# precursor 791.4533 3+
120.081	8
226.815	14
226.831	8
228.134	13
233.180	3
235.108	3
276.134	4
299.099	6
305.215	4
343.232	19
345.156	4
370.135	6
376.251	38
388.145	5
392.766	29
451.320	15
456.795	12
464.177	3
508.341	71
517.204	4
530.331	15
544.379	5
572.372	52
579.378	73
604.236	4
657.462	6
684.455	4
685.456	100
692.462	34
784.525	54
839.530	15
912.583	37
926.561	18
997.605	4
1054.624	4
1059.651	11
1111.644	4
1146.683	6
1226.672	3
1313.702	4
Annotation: 451.32 [y1]; 508.34 [y2]; 579.38 [y3]; 692.46 [y4]; 839.53 [y5]; 926.56 [y6]; 997.61 [y7]; 1054.62 [y8]; 1111.64 [y9]; 1226.67 [y10]; 1313.70 [y11]; 376.25 [b1]; 572.37 [b3]; 685.46 [b4]; 784.53 [b5]; 912.58 [b6]; 1059.65 [b7]; 1146.68 [b8]; 544.38 [a3]; 657.46 [a4]; 228.13 [VQ internal]; 235.11 [FS internal]; 276.13 [QF internal]; 120.08 [imm. F]; 305.22 [intact tag]
First choice: [TMTpro]-APVIVQFSN[Deamidated]GGASFIAGK[TMTpro] (confident, 99%)
Calculated monoisotopic mass: 2371.3397 Da
Precursor error: -0.7 ppm
Matched intensity: 81%
Bonds covered: 16 of 17
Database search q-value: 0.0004
Observed mass: 2371.338 Da

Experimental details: The proteins were cleaved with trypsin. Instrument = Orbitrap Fusion Lumos.